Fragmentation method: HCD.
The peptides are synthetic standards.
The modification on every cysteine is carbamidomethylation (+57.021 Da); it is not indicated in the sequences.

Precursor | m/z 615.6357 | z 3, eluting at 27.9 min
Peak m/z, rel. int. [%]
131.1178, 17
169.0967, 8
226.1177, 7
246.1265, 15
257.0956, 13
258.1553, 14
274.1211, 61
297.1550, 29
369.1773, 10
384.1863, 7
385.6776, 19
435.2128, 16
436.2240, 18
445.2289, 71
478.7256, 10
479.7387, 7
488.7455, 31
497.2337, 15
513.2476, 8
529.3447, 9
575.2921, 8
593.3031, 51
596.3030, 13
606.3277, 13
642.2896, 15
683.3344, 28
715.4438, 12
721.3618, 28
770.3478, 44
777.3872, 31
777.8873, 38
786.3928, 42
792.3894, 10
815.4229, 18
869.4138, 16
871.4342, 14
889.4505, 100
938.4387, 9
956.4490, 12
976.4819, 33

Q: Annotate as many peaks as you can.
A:
593.3031	y5
297.1550	y5 2+
721.3618	y7
889.4505	y9
445.2289	y9 2+
976.4819	y10
488.7455	y10 2+
786.3928	y16 2+
274.1211	b2
513.2476	b5
642.2896	b6
770.3478	b7
869.4138	b8
956.4490	b9
258.1553	y2-H2O
575.2921	y5-H2O
871.4342	y9-H2O
436.2240	y9-H2O 2+
479.7387	y10-H2O 2+
777.3872	y16-H2O 2+
938.4387	b9-H2O
246.1265	a2
169.0967	internal PA
226.1177	internal PAG
369.1773	internal PAAE
497.2337	internal PAAEQ
596.3030	internal PAAEQV
777.8873	y16-H2O 2+ isotope

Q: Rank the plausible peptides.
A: LCPAAEQVSPAGAPYGTR (99%)

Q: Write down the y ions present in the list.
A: y5, y7, y9, y10 and y16.

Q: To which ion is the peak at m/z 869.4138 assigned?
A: m/z 869.4138 is identified as b8, representing the first 8 residues (LCPAAEQV), charge 1+.

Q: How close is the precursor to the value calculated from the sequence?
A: We calculate m/z 615.6368, so the error is -1.8 ppm.